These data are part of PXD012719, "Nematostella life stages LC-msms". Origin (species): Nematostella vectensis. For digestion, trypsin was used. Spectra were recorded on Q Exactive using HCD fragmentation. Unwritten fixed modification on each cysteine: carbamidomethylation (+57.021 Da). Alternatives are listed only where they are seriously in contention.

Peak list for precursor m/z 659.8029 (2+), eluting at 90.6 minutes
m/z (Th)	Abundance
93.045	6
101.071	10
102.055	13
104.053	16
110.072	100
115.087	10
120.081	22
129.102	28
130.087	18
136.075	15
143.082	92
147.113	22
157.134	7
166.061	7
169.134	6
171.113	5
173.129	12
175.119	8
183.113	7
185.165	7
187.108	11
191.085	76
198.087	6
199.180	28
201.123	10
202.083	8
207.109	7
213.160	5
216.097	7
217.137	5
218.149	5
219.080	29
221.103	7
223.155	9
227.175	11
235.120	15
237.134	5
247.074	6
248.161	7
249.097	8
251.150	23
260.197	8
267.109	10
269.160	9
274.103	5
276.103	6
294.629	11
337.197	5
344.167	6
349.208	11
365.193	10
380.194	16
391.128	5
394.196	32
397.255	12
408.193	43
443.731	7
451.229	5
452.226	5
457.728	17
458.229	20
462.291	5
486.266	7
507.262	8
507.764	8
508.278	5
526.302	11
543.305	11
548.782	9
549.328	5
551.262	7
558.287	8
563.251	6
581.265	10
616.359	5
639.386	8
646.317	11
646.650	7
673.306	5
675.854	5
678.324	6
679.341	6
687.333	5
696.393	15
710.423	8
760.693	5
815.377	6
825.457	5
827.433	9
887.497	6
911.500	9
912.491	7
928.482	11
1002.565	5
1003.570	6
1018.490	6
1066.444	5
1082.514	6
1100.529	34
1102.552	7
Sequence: SMGDTMFSLTTK
Estimated confidence: 99%
Modifications: none | Monoisotopic mass: 1317.5945 Da | Matched intensity: 27% | Backbone bonds with an ion: 10 of 11 | Species: Nematostella vectensis | Neutral mass: 1317.591 Da | Order taken from the database: S1-M2
What each peak is:
ion	m/z
y1	147.113
y2	248.161
y3	349.208
y4	462.291
y5	549.328
y6	696.393
y7	827.433
y8	928.482
y10	1100.529
b2	219.080
b3	276.103
b4	391.128
y1-H2O	129.102
y1-NH3	130.087
y10-H2O	1082.514
a2	191.085
int(GDT)	274.103
immonium M	104.053
immonium F	120.081